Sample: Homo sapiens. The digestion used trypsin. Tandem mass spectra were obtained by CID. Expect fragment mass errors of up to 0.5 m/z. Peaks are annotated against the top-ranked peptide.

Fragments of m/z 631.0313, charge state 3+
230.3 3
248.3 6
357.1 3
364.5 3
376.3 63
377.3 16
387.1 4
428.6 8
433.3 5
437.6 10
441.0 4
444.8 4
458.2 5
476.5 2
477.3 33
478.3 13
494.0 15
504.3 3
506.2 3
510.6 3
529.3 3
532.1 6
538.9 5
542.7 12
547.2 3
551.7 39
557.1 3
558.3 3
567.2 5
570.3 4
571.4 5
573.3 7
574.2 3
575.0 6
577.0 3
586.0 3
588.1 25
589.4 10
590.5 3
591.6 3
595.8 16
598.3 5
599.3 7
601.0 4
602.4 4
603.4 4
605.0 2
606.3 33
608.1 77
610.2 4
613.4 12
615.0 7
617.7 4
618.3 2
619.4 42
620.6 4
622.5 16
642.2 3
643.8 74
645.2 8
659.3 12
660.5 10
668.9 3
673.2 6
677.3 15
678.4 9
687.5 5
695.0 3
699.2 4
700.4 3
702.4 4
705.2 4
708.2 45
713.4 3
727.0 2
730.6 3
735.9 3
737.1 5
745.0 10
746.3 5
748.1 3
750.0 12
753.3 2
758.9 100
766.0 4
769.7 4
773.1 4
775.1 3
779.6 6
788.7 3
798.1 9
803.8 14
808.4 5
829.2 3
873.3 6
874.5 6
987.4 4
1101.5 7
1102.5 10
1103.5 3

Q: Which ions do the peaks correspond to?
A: 376.3 y1+ +K[TMT6plex], 477.3 y2+ +T, 606.3 y3+ +E, 677.3 y4+ +A, 573.3 b3+ +[TMT6plex]-ETL, 873.3 b6+ +ATQ, 437.6 b6++, 494.0 b7++ +L, 1101.5 b8+ +D, 551.7 b8++, 608.1 b9++ +L, 643.8 b10++ +A, 708.2 b11++ +E, 758.9 b12++ +T, 589.4 y3-NH3+, 659.3 y4-H2O+, 377.3 y1+ 13C, 478.3 y2+ 13C, 574.2 b3+ 13C, 590.5 y3-NH3+ 13C

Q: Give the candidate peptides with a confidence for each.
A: [TMT6plex]-ETLATQLDLAETK[TMT6plex]
Probability: 99%
Other contenders: none

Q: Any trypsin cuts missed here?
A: None present.

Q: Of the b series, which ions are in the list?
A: b3, b6, b7, b8, b9, b10, b11 and b12.

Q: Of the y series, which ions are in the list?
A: y1, y2, y3 and y4.